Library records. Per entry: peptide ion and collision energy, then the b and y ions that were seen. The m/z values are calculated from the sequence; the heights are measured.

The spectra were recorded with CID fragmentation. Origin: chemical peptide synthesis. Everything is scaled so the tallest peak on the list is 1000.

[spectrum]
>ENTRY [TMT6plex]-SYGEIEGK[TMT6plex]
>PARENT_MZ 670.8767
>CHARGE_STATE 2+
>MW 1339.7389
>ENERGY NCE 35
ProductMz,Abund,Annotation
317.202,240,b(1)
376.276,110,y(1)
433.297,1000,y(2)
480.266,250,b(2)
537.287,250,b(3)
562.340,490,y(3)
666.330,160,b(4)
675.424,180,y(4)
779.414,350,b(5)
804.466,100,y(5)
861.488,520,y(6)
908.456,850,b(6)
965.478,100,b(7)
1024.551,410,y(7)

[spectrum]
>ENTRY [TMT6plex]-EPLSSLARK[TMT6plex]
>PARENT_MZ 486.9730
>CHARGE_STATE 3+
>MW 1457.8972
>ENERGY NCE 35
ProductMz,Abund,Annotation
188.642,40,y(1)^2
266.692,10,y(2)^2
302.211,20,y(3)^2
358.753,70,y(4)^2
359.213,490,b(1)
376.276,380,y(1)
402.269,50,y(5)^2
445.785,30,y(6)^2
456.266,100,b(2)
502.327,20,y(7)^2
532.377,20,y(2)
542.322,200,b(8)^2
550.853,1000,y(8)^2
569.350,230,b(3)
603.414,10,y(3)
656.382,100,b(4)
716.498,20,y(4)
743.414,280,b(5)
803.530,10,y(5)
856.498,60,b(6)
890.562,20,y(6)
927.535,40,b(7)

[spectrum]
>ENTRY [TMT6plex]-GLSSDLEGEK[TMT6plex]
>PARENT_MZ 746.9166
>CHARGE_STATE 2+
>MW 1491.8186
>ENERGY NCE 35
ProductMz,Abund,Annotation
287.192,80,b(1)
376.276,250,y(1)
400.276,120,b(2)
487.308,100,b(3)
505.318,50,y(2)
562.340,560,y(3)
574.340,70,b(4)
689.367,1000,b(5)
691.382,150,y(4)
802.451,140,b(6)
804.466,910,y(5)
919.493,110,y(6)
931.493,470,b(7)
988.515,80,b(8)
1006.525,140,y(7)
1093.557,260,y(8)
1117.557,310,b(9)
1206.641,60,y(9)

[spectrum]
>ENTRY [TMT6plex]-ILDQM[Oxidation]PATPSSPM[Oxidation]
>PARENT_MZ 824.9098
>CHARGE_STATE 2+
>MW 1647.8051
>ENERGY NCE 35
ProductMz,Abund,Annotation
263.106,100,y(2)
343.254,10,b(1)
350.138,50,y(3)
437.170,10,y(4)
456.338,10,b(2)
534.223,760,y(5)
571.365,20,b(3)
635.271,170,y(6)
699.424,30,b(4)
706.308,40,y(7)
803.360,220,y(8)
846.459,140,b(5)
943.512,10,b(6)
950.396,20,y(9)
1014.549,170,b(7)
1115.597,1000,b(8)
1193.481,20,y(11)
1299.682,40,b(10)
1386.714,160,b(11)

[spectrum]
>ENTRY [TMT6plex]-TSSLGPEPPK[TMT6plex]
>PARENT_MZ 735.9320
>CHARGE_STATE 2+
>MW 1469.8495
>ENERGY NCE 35
ProductMz,Abund,Annotation
331.218,50,b(1)
376.276,330,y(1)
418.250,30,b(2)
473.328,90,y(2)
483.795,10,y(7)^2
505.282,170,b(3)
570.381,1000,y(3)
618.366,280,b(4)
675.387,280,b(5)
699.424,20,y(4)
796.477,170,y(5)
853.498,260,y(6)
901.483,770,b(7)
966.582,70,y(7)
998.536,30,b(8)
1053.614,40,y(8)
1140.646,30,y(9)

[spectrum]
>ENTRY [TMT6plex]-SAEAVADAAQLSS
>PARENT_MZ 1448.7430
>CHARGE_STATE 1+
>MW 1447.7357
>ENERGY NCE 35
ProductMz,Abund,Annotation
517.282,180,b(3)
588.319,250,b(4)
687.387,350,b(5)
758.425,240,b(6)
873.452,1000,b(7)
944.489,470,b(8)
1015.526,500,b(9)
1143.584,820,b(10)
1256.668,640,b(11)
1343.700,320,b(12)

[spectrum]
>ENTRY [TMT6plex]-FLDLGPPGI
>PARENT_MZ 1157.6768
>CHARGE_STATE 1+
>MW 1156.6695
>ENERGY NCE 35
ProductMz,Abund,Annotation
377.239,70,b(1)
383.229,60,y(4)
440.250,10,y(5)
490.323,100,b(2)
605.350,1000,b(3)
718.434,500,b(4)
775.455,990,b(5)
781.445,20,y(8)
872.508,190,b(6)
969.561,30,b(7)
1026.582,140,b(8)

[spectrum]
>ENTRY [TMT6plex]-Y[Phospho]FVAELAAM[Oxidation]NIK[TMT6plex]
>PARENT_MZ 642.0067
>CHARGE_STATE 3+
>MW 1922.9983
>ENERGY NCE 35
ProductMz,Abund,Annotation
302.205,97,y(3)^2
375.723,113,y(4)^2
376.276,1000,y(1)
411.241,113,y(5)^2
446.760,97,y(6)^2
473.200,65,b(1)
489.360,226,y(2)
503.302,32,y(7)^2
567.823,97,y(8)^2
603.403,387,y(3)
620.268,339,b(2)
652.876,32,y(10)^2
719.337,97,b(3)
726.410,32,y(11)^2
750.438,113,y(4)
790.374,65,b(4)
821.475,97,y(5)
892.512,32,y(6)
919.416,113,b(5)
1032.500,113,b(6)
1103.538,129,b(7)
1174.575,48,b(8)

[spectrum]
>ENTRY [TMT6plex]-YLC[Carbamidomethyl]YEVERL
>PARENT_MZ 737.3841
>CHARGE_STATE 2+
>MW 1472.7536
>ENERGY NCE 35
ProductMz,Abund,Annotation
288.203,170,y(2)
393.234,320,b(1)
404.714,20,y(6)^2
417.246,30,y(3)
506.318,230,b(2)
516.314,420,y(4)
645.357,60,y(5)
666.348,310,b(3)
671.837,350,b(8)^2
808.420,150,y(6)
829.412,210,b(4)
958.454,1000,b(5)
968.451,400,y(7)
1057.523,400,b(6)
1081.535,460,y(8)
1186.565,510,b(7)

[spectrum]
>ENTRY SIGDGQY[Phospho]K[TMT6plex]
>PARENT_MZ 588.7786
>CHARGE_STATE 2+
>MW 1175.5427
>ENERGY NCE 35
ProductMz,Abund,Annotation
201.123,90,b(2)
258.145,40,b(3)
373.172,230,b(4)
376.276,600,y(1)
402.696,240,y(4)^2
430.193,40,b(5)
460.210,190,y(5)^2
488.721,1000,y(6)^2
545.263,110,y(7)^2
558.252,530,b(6)
619.305,450,y(2)
747.364,30,y(3)
801.281,120,b(7)
804.385,350,y(4)
919.412,40,y(5)
976.434,140,y(6)

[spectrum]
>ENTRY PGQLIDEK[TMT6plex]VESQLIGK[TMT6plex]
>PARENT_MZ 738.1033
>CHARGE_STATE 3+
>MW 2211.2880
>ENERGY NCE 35
ProductMz,Abund,Annotation
283.140,150,b(3)
376.276,140,y(1)
394.266,10,y(5)^2
396.224,130,b(4)
433.297,870,y(2)
509.308,100,b(5)
546.381,940,y(3)
555.821,170,b(8)^2
605.356,240,b(9)^2
624.335,170,b(6)
659.465,320,y(4)
669.877,420,b(10)^2
713.393,160,b(11)^2
730.466,50,y(9)^2
753.378,30,b(7)
777.422,420,b(12)^2
787.524,130,y(5)
794.987,400,y(10)^2
833.964,1000,b(13)^2
852.501,630,y(11)^2
874.556,350,y(6)
890.506,720,b(14)^2
909.043,410,y(12)^2
919.017,50,b(15)^2
965.585,210,y(13)^2
1003.599,170,y(7)
1029.614,70,y(14)^2
1058.125,40,y(15)^2
1102.667,60,y(8)
1110.636,30,b(8)
1209.704,40,b(9)
1338.747,30,b(10)

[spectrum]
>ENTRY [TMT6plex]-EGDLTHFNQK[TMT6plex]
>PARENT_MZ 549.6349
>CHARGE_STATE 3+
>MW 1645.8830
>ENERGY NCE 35
ProductMz,Abund,Annotation
188.642,10,y(1)^2
309.692,20,y(3)^2
359.213,40,b(1)
376.276,390,y(1)
383.226,60,y(4)^2
416.234,10,b(2)
441.730,1000,b(6)^2
451.756,520,y(5)^2
502.280,110,y(6)^2
504.334,390,y(2)
515.264,300,b(7)^2
531.261,650,b(3)
558.822,150,y(7)^2
572.285,330,b(8)^2
616.335,40,y(8)^2
618.377,1000,y(3)
636.315,140,b(9)^2
644.345,150,b(4)
745.393,880,b(5)
765.446,630,y(4)
882.452,150,b(6)
902.505,30,y(5)

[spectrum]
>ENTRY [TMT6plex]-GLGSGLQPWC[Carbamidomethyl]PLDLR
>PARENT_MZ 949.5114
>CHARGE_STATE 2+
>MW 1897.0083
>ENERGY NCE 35
ProductMz,Abund,Annotation
287.192,40,b(1)
288.203,290,y(2)
400.276,60,b(2)
457.297,40,b(3)
516.314,20,y(4)
544.329,70,b(4)
592.798,10,y(9)^2
601.351,100,b(5)
613.367,150,y(5)
714.435,250,b(6)
749.877,140,y(13)^2
773.397,100,y(6)
806.419,20,y(14)^2
842.493,900,b(7)
939.546,120,b(8)
959.477,40,y(7)
1056.530,790,y(8)
1125.625,120,b(9)
1184.588,110,y(9)
1285.656,240,b(10)
1297.672,60,y(10)
1354.694,80,y(11)
1441.726,50,y(12)
1495.793,40,b(12)
1498.747,130,y(13)
1610.820,1000,b(13)
1611.831,270,y(14)
1723.904,70,b(14)

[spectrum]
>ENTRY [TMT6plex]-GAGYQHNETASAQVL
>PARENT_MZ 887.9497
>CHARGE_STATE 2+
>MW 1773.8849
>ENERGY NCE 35
ProductMz,Abund,Annotation
543.762,30,b(8)^2
578.314,10,b(4)
594.286,50,b(9)^2
629.804,70,b(10)^2
673.320,70,b(11)^2
706.372,40,b(5)
708.839,70,b(12)^2
772.868,1000,b(13)^2
822.402,850,b(14)^2
843.431,60,b(6)
957.474,30,b(7)
1069.527,20,y(10)
1086.517,50,b(8)
1187.564,30,b(9)
1258.601,60,b(10)
1345.633,10,b(11)
1416.671,40,b(12)
1417.671,20,y(13)